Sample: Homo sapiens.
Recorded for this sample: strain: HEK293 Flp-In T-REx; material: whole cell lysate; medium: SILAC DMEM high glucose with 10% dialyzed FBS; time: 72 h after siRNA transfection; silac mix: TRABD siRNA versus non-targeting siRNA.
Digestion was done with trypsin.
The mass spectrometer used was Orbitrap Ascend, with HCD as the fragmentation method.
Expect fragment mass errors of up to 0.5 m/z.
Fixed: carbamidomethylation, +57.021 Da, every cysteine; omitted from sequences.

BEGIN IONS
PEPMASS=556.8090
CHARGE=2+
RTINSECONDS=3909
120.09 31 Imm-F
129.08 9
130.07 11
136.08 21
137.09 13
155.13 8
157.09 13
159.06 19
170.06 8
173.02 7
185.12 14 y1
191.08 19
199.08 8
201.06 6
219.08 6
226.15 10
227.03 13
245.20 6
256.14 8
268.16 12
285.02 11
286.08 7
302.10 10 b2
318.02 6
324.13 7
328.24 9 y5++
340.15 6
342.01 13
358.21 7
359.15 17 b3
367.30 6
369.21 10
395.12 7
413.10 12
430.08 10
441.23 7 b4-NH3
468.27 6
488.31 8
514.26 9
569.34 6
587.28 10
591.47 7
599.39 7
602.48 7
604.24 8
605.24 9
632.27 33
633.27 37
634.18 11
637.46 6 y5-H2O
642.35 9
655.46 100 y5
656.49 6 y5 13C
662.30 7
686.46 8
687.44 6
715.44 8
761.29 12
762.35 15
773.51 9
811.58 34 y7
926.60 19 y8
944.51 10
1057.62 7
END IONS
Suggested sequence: WDGVPFILR[+10.0083] - very high
Mods: a heavy SILAC label on R9 | Monoisotopic mass: 1111.6054 Da | Precursor mass error: -1.7 ppm | Bond coverage: 5 of 8 | Source protein: Glucose-6-phosphate 1-dehydrogenase (G6PD, P11413) | Neutral mass: 1111.603 Da | Residues the ladder does not order: P5-L8